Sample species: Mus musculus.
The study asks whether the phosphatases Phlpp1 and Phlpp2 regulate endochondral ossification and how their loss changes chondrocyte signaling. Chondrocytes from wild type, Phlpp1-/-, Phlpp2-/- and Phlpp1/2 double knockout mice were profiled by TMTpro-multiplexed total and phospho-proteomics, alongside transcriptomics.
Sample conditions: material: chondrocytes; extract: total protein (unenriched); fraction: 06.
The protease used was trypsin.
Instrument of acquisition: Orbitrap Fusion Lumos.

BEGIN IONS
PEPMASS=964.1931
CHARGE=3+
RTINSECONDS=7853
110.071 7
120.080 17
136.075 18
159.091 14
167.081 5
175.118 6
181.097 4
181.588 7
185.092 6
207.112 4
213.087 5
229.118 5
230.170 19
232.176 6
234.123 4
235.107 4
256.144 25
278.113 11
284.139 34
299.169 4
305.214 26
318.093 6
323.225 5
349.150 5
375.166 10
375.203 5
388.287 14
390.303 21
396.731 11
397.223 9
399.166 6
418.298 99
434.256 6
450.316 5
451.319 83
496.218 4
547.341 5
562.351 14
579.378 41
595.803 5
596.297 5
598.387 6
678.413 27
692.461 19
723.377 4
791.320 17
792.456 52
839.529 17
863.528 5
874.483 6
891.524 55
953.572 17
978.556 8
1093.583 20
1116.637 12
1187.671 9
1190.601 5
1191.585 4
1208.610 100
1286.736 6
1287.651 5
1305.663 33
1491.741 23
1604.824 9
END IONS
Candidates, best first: {"[TMTpro]-LPYNVSDDPWLVAYNFLQK[TMTpro]": "99%"}
Mass error: +0.4 ppm
Bonds covered: 17 of 18
From protein: Phospholipase A-2-activating protein (Plaa, P27612)
Protein's organism: Mus musculus
Observed mass: 2889.557 Da
Fragment assignments: 1208.610 is b8 | 418.298 is b1 | 451.319 is y1 | 891.524 is b5 | 792.456 is b4 | 579.378 is y2 | 284.139 is PW internal | 1305.663 is b9 | 678.413 is b3 | 305.214 is cleaved tag | 256.144 is PW-28 internal | 1491.741 is b10 | 390.303 is a1 | 1093.583 is b7 | 692.461 is y3 | 136.075 is Imm-Y | 120.080 is Imm-F | 839.529 is y4 | 953.572 is y5 | 159.091 is Imm-W | 562.351 is y2-17 | 1116.637 is y6 | 278.113 is YN internal | 375.166 is PYN internal | 1187.671 is y7 | 1604.824 is b11 | 397.223 is PWL internal | 978.556 is b6 | 1286.736 is y8 | 399.166 is DPW internal | 318.093 is SDD internal | 185.092 is DP-28 internal | 1190.601 is b8-18 | 213.087 is DP internal | 349.150 is AYN internal | 863.528 is a5 | 1287.651 is b9-18 | 375.203 is NFL internal | 496.218 is AYNF internal | 207.112 is AY-28 internal | 235.107 is AY internal | 1191.585 is b8-17